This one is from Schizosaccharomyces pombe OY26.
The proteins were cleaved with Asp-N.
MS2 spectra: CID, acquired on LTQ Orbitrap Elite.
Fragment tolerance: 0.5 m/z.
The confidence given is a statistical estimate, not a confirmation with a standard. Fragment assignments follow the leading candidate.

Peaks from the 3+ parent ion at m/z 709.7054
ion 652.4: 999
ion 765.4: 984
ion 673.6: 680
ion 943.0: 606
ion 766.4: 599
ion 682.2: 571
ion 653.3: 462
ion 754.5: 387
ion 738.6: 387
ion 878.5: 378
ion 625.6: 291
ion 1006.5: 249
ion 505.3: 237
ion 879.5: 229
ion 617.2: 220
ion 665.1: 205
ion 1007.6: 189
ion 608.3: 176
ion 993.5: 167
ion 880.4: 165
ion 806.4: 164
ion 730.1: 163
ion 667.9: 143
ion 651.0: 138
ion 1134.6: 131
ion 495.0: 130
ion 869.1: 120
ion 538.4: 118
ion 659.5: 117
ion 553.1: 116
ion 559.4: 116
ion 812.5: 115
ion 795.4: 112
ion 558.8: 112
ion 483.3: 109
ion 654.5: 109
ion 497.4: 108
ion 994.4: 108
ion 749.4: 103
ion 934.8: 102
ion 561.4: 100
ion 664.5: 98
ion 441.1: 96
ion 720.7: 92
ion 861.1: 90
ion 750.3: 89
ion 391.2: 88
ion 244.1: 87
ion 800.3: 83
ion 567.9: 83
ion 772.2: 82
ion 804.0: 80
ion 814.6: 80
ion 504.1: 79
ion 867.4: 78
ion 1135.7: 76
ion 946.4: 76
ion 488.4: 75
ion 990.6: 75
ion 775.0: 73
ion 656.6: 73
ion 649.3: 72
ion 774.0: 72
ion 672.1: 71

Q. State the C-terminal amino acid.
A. Lysine (K)

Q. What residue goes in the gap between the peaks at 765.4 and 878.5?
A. A difference of 113.1 is observed; it matches leucine or isoleucine (L/I), residue mass 113.1.

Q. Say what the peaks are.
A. 505.3 y4, 765.4 y6, 878.5 y7, 504.1 y8(2+), 1134.6 y9, 567.9 y9(2+), 795.4 y13(2+), 538.4 b4, 993.5 b8, 497.4 b8(2+), 561.4 b9(2+), 625.6 b10(2+), 682.2 b11(2+), 749.4 b6-NH3, 244.1 b2 or y2, 391.2 y3 or b3, 652.4 y5 or b5, 738.6 y12(2+) or b12(2+), 869.1 y14(2+) or b14(2+), 943.0 b15(2+) or y15(2+), 1006.5 y8 or y16(2+), 879.5 y7 M+1, 994.4 b8 M+1, 1135.7 y9 M+1

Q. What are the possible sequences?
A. DKFFNNNIQQLLFNFPK
Chance of being right: 0.99